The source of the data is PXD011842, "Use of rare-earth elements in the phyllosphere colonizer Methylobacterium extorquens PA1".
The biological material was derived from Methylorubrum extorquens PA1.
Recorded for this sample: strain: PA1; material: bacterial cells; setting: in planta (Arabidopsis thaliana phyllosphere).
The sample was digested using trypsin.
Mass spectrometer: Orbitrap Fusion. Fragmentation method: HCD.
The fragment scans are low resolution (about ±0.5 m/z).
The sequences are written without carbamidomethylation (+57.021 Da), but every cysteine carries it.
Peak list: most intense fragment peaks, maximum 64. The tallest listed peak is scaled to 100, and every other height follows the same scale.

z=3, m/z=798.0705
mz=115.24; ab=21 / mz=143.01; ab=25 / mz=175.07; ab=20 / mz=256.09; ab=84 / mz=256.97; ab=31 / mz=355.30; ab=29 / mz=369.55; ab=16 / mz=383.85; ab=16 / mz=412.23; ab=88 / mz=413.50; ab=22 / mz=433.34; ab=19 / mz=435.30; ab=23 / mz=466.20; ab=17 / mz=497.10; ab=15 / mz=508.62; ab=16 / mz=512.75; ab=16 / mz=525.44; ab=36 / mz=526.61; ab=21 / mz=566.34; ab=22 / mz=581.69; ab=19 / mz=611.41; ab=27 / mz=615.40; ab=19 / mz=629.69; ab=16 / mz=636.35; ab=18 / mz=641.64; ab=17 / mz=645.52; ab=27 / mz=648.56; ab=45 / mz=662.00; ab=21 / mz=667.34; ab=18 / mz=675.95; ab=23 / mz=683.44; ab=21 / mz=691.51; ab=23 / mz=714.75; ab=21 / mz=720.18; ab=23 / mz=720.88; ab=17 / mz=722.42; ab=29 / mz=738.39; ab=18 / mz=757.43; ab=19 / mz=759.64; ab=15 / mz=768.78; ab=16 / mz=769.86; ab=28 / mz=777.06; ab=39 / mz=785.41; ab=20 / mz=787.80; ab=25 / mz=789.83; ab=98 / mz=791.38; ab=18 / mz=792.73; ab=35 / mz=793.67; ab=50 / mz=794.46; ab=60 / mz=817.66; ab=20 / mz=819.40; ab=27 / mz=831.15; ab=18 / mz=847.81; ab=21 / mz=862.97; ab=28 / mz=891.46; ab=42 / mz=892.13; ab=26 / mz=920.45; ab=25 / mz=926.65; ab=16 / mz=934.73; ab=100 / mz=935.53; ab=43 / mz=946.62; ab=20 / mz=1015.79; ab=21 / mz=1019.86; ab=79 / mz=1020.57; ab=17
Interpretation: (+43.01)-VIVGISGGEFGVQCHVTAYDLK, probability 40%
Annotated peaks:
mz=115.24; ab=21; assignment=none / mz=143.01; ab=25; assignment=b1+ / mz=175.07; ab=20; assignment=none / mz=256.09; ab=84; assignment=b2+ / mz=256.97; ab=31; assignment=none / mz=355.30; ab=29; assignment=b3+ / mz=369.55; ab=16; assignment=none / mz=383.85; ab=16; assignment=none / mz=412.23; ab=88; assignment=b4+ / mz=413.50; ab=22; assignment=none / mz=433.34; ab=19; assignment=none / mz=435.30; ab=23; assignment=none / mz=466.20; ab=17; assignment=none / mz=497.10; ab=15; assignment=none / mz=508.62; ab=16; assignment=none / mz=512.75; ab=16; assignment=none / mz=525.44; ab=36; assignment=b5+ / mz=526.61; ab=21; assignment=none / mz=566.34; ab=22; assignment=none / mz=581.69; ab=19; assignment=none / mz=611.41; ab=27; assignment=none / mz=615.40; ab=19; assignment=none / mz=629.69; ab=16; assignment=none / mz=636.35; ab=18; assignment=none / mz=641.64; ab=17; assignment=none / mz=645.52; ab=27; assignment=none / mz=648.56; ab=45; assignment=none / mz=662.00; ab=21; assignment=none / mz=667.34; ab=18; assignment=y11++ / mz=675.95; ab=23; assignment=none / mz=683.44; ab=21; assignment=none / mz=691.51; ab=23; assignment=none / mz=714.75; ab=21; assignment=none / mz=720.18; ab=23; assignment=none / mz=720.88; ab=17; assignment=none / mz=722.42; ab=29; assignment=none / mz=738.39; ab=18; assignment=none / mz=757.43; ab=19; assignment=none / mz=759.64; ab=15; assignment=none / mz=768.78; ab=16; assignment=none / mz=769.86; ab=28; assignment=y13++ / mz=777.06; ab=39; assignment=none / mz=785.41; ab=20; assignment=none / mz=787.80; ab=25; assignment=none / mz=789.83; ab=98; assignment=none / mz=791.38; ab=18; assignment=y7-H2O+ / mz=792.73; ab=35; assignment=none / mz=793.67; ab=50; assignment=none / mz=794.46; ab=60; assignment=none / mz=817.66; ab=20; assignment=none / mz=819.40; ab=27; assignment=none / mz=831.15; ab=18; assignment=none / mz=847.81; ab=21; assignment=none / mz=862.97; ab=28; assignment=none / mz=891.46; ab=42; assignment=none / mz=892.13; ab=26; assignment=none / mz=920.45; ab=25; assignment=none / mz=926.65; ab=16; assignment=none / mz=934.73; ab=100; assignment=y17++ / mz=935.53; ab=43; assignment=none / mz=946.62; ab=20; assignment=y8+ / mz=1015.79; ab=21; assignment=none / mz=1019.86; ab=79; assignment=y19++ / mz=1020.57; ab=17; assignment=none